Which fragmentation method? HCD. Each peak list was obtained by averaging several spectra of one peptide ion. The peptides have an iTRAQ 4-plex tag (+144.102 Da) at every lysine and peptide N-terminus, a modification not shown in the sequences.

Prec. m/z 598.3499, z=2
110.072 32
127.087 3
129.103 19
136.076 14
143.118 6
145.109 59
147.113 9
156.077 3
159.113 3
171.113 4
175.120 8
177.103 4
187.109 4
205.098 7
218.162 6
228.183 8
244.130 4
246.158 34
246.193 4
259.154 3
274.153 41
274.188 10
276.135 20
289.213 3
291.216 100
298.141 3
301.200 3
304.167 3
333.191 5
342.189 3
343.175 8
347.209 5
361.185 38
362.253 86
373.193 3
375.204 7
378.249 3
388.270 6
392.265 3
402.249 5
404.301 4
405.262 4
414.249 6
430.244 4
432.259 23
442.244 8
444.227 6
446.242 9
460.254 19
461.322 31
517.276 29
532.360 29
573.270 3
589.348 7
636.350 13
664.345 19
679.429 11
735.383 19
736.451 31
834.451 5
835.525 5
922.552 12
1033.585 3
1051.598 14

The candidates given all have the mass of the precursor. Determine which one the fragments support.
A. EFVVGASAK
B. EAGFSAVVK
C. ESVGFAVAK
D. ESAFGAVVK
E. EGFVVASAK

Chosen: C (ESVGFAVAK). b and y ions with a match: 5 for A, 3 for B, 15 for C, 5 for D and 5 for E.

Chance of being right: 0.99
Labelled peaks:
291.22,y1 +K
362.25,y2 +A
461.32,y3 +V
532.36,y4 +A
679.43,y5 +F
736.45,y6 +G
835.53,y7 +V
922.55,y8 +S
274.15,b1 +E
361.19,b2 +S
460.25,b3 +V
517.28,b4 +G
664.35,b5 +F
735.38,b6 +A
834.45,b7 +V
274.19,y1-NH3
343.18,b2-H2O
442.24,b3-H2O
246.16,a1
333.19,a2
432.26,a3
636.35,a5
589.35,precursor-H2O^2
143.12,AV-CO internal
159.11,SV-CO internal
171.11,AV internal
177.10,GF-CO internal
187.11,SV internal
205.10,GF internal
244.13,SVG internal
276.14,GFA internal
304.17,VGF internal
375.20,VGFA internal
145.11,whole tag